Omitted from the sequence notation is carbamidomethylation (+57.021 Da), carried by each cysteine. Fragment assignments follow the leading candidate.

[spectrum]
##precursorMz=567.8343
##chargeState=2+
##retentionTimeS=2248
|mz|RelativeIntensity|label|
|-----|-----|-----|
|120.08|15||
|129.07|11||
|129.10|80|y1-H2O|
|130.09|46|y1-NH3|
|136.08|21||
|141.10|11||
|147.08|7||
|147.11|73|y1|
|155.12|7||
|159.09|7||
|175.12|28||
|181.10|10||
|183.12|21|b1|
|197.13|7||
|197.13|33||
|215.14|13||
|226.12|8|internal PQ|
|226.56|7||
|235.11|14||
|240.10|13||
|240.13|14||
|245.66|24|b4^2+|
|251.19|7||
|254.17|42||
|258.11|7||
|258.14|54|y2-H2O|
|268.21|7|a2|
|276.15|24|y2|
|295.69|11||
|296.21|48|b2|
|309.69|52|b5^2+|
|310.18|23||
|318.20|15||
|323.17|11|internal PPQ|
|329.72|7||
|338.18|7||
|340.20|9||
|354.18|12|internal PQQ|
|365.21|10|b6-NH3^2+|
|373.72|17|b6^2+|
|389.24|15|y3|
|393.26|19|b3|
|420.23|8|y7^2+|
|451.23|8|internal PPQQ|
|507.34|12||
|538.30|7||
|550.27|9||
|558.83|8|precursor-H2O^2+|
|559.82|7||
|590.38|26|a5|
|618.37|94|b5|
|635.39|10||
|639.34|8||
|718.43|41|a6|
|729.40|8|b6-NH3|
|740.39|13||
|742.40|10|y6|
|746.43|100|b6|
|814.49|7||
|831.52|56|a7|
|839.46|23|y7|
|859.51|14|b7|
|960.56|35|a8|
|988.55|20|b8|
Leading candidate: (+26)-RLPPQQIEK [0.80]
Neutral mass: 1133.654 Da

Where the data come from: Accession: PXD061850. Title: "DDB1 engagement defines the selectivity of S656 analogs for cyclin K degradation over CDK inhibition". The analysed material came from Homo sapiens. Recorded for this sample: strain: OCI-AML5; material: cells. Proteins were cut into peptides with trypsin. Fragment spectra were generated by HCD and measured on Q Exactive HF.